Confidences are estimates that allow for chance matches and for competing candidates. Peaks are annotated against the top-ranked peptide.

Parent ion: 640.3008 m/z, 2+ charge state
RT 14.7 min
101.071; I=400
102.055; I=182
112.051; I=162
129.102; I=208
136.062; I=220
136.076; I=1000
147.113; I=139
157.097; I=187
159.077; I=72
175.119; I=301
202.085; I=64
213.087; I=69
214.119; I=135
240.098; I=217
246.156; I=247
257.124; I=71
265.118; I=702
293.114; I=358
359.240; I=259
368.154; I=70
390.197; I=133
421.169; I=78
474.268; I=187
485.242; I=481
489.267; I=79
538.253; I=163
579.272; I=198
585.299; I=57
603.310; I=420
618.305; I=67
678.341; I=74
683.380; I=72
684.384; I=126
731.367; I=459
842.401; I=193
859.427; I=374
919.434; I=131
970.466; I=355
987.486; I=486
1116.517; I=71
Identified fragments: y1 (175.12), y2 (246.16), y3 (359.24), y4 (474.27), y5 (603.31), y6 (731.37), y7 (859.43), y8 (987.49), b2 (293.11), b3 (421.17), y5-H2O (585.30), y7-NH3 (842.40), y8-NH3 (970.47), y8-H2O++ (485.24), a2 (265.12), internal QQ (257.12), imm Q (101.07), imm E (102.06), imm Y (136.08)
Putative peptide: YEQQQEDLAR - almost certain
Modifications: none | Formula: C53H82N16O21 | Matched intensity: 71% | Bond coverage: 8 of 9 | Measured neutral mass: 1278.587 Da

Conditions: Species of origin: Homo sapiens. The sample: run type: fraction series; strain: Hep3B; material: cells; health: hepatocellular carcinoma; method: Q Exactive, data-dependent LC-MS/MS; fraction: fraction 13. Fragmentation method: HCD.